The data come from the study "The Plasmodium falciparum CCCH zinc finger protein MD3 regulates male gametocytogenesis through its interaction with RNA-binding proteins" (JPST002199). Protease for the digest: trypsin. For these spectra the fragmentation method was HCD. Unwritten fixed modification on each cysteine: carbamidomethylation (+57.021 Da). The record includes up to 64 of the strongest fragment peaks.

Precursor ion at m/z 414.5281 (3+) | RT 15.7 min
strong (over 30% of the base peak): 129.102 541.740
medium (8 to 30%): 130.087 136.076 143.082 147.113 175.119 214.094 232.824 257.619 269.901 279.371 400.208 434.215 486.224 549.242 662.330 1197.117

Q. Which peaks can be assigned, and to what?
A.
y1: 175.119
y3: 434.215
y4: 549.242
y5: 662.330
y8^2+: 486.224
b2: 143.082
y9-NH3^2+: 541.740

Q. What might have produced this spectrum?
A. AAQGDHLDCVR
Confidence: 99%

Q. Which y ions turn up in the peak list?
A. y1, y3, y4, y5 and y8.